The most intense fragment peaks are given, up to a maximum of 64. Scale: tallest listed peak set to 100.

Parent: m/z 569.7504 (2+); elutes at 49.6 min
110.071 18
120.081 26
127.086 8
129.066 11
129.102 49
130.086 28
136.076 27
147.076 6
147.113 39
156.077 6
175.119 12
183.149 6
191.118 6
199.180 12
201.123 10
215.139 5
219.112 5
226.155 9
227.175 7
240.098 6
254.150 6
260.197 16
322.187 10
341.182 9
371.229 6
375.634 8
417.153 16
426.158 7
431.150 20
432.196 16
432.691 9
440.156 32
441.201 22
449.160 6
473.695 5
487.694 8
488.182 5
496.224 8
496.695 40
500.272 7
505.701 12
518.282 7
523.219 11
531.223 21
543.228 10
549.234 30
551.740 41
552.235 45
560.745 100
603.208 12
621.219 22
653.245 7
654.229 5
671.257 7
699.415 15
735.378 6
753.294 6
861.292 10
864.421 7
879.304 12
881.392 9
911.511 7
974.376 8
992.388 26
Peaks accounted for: precursor-H2O 2+ = 560.75, y1-H2O = 129.10, y1 = 147.11, y1-NH3 = 130.09, b8 = 992.39, b5 = 621.22, y7 2+ = 441.20, y7-H2O 2+ = 432.20, y2 = 260.20, b7 = 879.30, b5-H2O = 603.21, b7-H2O = 861.29, y7 = 881.39, y7-NH3 2+ = 432.69, b8-H2O = 974.38, y8-H2O 2+ = 496.22, y4 = 518.28, y5-H2O = 653.25, y5 = 671.26, y4-H2O = 500.27, y3-H2O = 371.23, b2-H2O = 240.10, y5-NH3 = 654.23
Sequences that fit:
  EQPLDEELK plus a calcium ion in place of two protons (+37.947 Da), site not determined (0.90)
Source protein: Sodium/potassium-transporting ATPase subunit alpha-1 (ATP1A1, Q08DA1); Taxon: Bos taurus

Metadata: Sample from Bos taurus. Experimental condition: material: rod outer segment membranes. Protease for the digest: trypsin. Which instrument and fragmentation? Orbitrap Exploris 480 and HCD.